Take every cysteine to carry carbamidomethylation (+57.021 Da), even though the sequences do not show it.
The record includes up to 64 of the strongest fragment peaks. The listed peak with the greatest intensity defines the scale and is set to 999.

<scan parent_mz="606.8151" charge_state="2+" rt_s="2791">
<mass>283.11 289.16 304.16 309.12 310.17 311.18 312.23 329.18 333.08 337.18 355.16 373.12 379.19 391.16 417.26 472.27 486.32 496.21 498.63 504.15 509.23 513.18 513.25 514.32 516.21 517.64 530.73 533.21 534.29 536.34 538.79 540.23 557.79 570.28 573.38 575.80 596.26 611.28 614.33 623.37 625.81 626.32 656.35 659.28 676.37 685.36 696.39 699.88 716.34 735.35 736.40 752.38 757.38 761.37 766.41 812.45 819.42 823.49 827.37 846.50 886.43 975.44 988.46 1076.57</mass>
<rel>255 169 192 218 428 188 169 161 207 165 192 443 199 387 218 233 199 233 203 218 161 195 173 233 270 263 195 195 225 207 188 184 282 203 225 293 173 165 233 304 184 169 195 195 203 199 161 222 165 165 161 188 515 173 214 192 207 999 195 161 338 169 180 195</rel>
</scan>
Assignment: M(ox)NQSLSLLYK (confidence 90%)
Molecular formula: C53H89N13O17S | Share of listed intensity explained: 20% | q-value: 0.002 | Precursor neutral mass: 1211.616 Da | Stretches of unproven order: M1-Q3, S4-L5, Y9-K10
Peaks accounted for:
y2: 310.17
b3-NH3: 373.12
y4: 536.34
y5: 623.37
b6-H2O: 659.28
y7: 823.49
b8-NH3: 886.43

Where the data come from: Proteolytic enzyme: trypsin. The instrument used was timsTOF Pro.